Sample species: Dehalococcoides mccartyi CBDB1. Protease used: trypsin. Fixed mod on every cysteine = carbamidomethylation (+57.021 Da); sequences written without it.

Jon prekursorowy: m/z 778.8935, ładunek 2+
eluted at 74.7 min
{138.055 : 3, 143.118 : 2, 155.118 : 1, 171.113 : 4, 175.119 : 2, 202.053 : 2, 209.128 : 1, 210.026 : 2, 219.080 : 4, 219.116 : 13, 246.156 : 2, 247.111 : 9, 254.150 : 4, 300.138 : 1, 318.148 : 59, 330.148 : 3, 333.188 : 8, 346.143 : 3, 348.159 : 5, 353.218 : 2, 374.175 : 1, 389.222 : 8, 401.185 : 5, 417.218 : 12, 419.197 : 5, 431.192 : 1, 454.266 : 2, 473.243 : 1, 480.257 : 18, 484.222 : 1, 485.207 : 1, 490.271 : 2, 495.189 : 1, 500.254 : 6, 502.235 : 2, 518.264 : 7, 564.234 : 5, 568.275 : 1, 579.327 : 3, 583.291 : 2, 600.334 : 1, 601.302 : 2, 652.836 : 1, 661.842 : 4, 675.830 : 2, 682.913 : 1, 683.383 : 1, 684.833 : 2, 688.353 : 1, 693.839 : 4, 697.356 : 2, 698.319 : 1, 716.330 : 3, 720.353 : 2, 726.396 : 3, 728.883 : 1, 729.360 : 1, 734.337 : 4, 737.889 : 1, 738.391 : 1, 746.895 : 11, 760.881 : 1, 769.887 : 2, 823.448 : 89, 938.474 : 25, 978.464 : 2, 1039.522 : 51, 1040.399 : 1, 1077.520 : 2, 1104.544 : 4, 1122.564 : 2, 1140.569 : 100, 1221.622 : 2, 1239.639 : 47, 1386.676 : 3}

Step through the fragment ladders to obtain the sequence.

With m/z 778.8935 and charge 2+, the precursor has a neutral mass of 1555.772 Da.

With water plus a proton (19.018) as the starting point, the y ladder from the C-terminus reads:
y1 175.119: +156.101 = R
y2 246.156: +71.037 = A
y3 333.188: +87.032 = S
y4 480.257: +147.069 = F
y5 579.327: +99.070 = V
y6 726.396: +147.069 = F
y7 823.448: +97.052 = P
y8 938.474: +115.026 = D
y9 1039.522: +101.048 = T
y10 1140.569: +101.047 = T
y11 1239.639: +99.070 = V
y12 1386.676: +147.037 = M(+15.99)
Whole peptide (MH+) minus the last y ion: 170.10 = a gap that could be A + V, or G + L/I

b ladder from the N-terminus, baseline proton = 1.007:
b2 171.113: +170.106 = a gap that could be A + V, or G + L/I
b3 318.148: +147.035 = M(+15.99)
b4 417.218: +99.070 = V
b5 518.264: +101.046 = T
b7 734.337: +216.073 = a gap that could be D + T, or E + S
b9 978.464: +244.127 = a gap that could be F + P, or L/I + M
b10 1077.520: +99.056 = V

Result: <gap 170.106>M(+15.99)VTTDPFVFSAR, incomplete where a mass is shown.

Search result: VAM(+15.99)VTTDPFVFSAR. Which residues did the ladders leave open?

The gap of 170.106 is VA, calculated 170.106.
Its calculated mass is 1555.770 Da, and the precursor gives 1555.772.

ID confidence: almost certain, 99%
Labelled peaks: a2 143.118 | b2 171.113 | y1 175.119 | int. AM(+15.99) 219.080 | int. M(+15.99)V-CO 219.116 | y2 246.156 | int. M(+15.99)V 247.111 | b3-CH4SO 254.150 | b3-H2O 300.138 | b3 318.148 | int. M(+15.99)VT-H2O 330.148 | y3 333.188 | int. M(+15.99)VT 348.159 | b4-CH4SO 353.218 | a4 389.222 | b4 417.218 | int. AM(+15.99)VT 419.197 | b5-CH4SO 454.266 | y4 480.257 | a5 490.271 | b5-H2O 500.254 | b5 518.264 | y5 579.327 | b6-H2O 601.302 | y12-CH4SO^2+ 661.842 | y12-H2O^2+ 684.833 | y12^2+ 693.839 | y13-CH4SO^2+ 697.356 | b7-H2O 716.330 | y13-H2O^2+ 720.353 | y6 726.396 | y13^2+ 729.360 | b7 734.337 | prec-CH4SO^2+ 746.895 | prec-H2O^2+ 769.887 | y7 823.448 | y8 938.474 | b9 978.464 | y9 1039.522 | b10 1077.520 | y10-H2O 1122.564 | y10 1140.569 | y11-H2O 1221.622 | y11 1239.639 | y12 1386.676